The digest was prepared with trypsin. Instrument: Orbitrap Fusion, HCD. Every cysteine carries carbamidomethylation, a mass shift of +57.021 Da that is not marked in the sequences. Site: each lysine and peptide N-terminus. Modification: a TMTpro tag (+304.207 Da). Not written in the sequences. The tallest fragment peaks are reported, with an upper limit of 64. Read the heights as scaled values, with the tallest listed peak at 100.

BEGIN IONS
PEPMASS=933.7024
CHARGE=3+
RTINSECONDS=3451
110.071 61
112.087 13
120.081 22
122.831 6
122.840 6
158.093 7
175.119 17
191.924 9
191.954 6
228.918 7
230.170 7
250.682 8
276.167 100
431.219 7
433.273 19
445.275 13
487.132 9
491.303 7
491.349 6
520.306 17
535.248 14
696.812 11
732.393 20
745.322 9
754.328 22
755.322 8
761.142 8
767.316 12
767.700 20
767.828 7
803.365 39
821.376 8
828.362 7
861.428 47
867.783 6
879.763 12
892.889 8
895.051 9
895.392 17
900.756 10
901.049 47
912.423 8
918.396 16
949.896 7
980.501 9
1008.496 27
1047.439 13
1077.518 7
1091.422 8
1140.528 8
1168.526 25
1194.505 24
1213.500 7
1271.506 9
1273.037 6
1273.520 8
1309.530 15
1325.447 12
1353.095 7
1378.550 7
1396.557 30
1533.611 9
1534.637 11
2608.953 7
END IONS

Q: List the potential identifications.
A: QSPDEFCHSDFEDAS(+79.97)QGSDTR [0.90]

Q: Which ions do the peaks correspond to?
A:
y2	276.167
Imm-H	110.071
precursor-H3PO4^3	901.049
b5	861.428
y8-H3PO4	803.365
y13-H3PO4	1396.557
b6	1008.496
b7	1168.526
y11-H3PO4	1194.505
b10^2	754.328
Imm-F	120.081
b1	433.273
b2	520.306
y1	175.119
y9-H3PO4	918.396
y12-H3PO4	1309.530
y5	535.248
Imm-R-NH3	112.087
y10-H3PO4	1047.439
y14-H3PO4^2	767.316
b9^2	696.812
b10-H2O^2	745.322
y14-H3PO4	1533.611
a6	980.501
a7	1140.528
y19-H3PO4^2	1091.422
b19-H3PO4^2	1213.500
b13^2	949.896
y1-NH3	158.093